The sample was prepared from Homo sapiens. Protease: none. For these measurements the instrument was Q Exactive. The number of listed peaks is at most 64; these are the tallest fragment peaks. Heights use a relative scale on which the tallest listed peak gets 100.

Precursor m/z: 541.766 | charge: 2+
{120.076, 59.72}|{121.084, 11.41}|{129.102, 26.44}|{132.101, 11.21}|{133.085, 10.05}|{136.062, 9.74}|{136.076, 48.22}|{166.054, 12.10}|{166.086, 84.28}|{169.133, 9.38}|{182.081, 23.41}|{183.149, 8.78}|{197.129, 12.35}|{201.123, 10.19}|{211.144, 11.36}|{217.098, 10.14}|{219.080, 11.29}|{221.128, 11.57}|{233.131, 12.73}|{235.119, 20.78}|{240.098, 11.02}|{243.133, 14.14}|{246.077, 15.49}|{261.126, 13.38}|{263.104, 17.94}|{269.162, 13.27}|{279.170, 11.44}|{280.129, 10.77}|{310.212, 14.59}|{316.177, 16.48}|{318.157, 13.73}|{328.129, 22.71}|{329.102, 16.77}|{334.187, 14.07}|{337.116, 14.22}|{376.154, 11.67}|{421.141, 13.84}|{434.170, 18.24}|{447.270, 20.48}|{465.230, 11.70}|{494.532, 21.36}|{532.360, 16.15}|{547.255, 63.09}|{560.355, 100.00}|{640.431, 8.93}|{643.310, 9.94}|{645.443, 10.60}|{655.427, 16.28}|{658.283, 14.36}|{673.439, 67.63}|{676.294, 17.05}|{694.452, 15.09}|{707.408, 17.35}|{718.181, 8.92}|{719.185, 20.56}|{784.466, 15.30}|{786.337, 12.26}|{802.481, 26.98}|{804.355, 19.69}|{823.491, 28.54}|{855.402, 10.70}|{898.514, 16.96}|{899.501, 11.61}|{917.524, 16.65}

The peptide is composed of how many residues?
Residue count: 9.

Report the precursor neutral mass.
A neutral mass of 1081.517 Da follows from (m/z − 1.00728) × 2.

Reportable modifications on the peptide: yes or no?
Yes, it has oxidation on M1.

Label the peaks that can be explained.
y_1: 166.086
y_2: 279.170
b_2: 219.080
b_4: 434.170
b_5: 547.255
b_6: 676.294
b_7: 804.355
b_6-18: 658.283
b_7-18: 786.337

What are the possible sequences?
M(+15.99)ATNIEQIF
Match confidence: 99%

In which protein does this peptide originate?
Protein SON (SON, P18583), residues 1 to 9.

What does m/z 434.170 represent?
m/z 434.170 = b_4; the first 4 residues (MATN), charge 1+.